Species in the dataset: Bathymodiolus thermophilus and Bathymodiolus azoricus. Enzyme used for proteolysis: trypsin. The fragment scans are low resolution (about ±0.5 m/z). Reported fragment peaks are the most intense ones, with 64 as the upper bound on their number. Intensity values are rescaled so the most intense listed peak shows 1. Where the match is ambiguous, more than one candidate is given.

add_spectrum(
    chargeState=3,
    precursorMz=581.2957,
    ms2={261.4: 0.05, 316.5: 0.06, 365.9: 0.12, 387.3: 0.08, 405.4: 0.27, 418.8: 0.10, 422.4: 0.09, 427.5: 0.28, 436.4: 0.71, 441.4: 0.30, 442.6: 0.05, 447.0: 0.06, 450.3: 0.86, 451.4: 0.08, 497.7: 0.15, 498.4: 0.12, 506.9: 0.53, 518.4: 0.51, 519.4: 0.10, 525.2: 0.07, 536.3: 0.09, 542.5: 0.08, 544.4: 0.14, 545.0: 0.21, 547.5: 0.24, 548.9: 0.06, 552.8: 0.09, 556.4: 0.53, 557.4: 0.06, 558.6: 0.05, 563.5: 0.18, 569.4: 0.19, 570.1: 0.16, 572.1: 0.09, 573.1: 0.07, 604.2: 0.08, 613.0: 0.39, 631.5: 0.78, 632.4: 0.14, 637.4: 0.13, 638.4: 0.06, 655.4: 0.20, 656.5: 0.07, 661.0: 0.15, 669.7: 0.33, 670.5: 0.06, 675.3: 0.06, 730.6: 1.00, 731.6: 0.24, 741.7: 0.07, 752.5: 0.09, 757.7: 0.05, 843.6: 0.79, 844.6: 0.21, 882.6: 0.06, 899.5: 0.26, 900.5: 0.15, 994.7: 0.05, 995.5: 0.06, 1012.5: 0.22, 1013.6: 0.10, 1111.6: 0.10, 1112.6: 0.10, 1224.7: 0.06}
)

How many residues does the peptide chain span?
The peptide has 14 residues.

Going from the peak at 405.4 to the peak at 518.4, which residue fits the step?
The spacing of 113.0 matches leucine or isoleucine (L/I), whose residue mass is 113.1.

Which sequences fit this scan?
QYTDM[Oxidation]PFLVILEEK
Probability: 99%
Not ruled out: n/a

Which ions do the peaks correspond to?
- 730.6: y6
- 450.3: b7^2
- 843.6: y7
- 631.5: y5
- 506.9: b8^2
- 556.4: b9^2
- 518.4: y4
- 613.0: b10^2
- 669.7: b11^2
- 441.4: b7-H2O^2
- 405.4: y3
- 899.5: b7
- 731.6: y6+i
- 547.5: b9-H2O^2
- 1012.5: b8
- 844.6: y7+i
- 655.4: b5
- 900.5: b7+i
- 544.4: y9^2
- 632.4: y5+i
- 637.4: b5-H2O
- 365.9: y6^2
- 1111.6: b9
- 519.4: y4+i
- 1013.6: b8+i
- 422.4: y7^2
- 752.5: b6
- 387.3: y3-H2O
- 656.5: b5+i
- 316.5: y5^2
- 995.5: b8-NH3
- 1224.7: b10

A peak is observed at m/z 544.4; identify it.
That's y9^2 at m/z 544.4, in other words the last 9 residues (PFLVILEEK), charge 2+.

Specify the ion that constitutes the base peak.
Identity of m/z 730.6: y6 - the last 6 residues (VILEEK), charge 1+.

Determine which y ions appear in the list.
y3, y4, y5, y6, y7 and y9.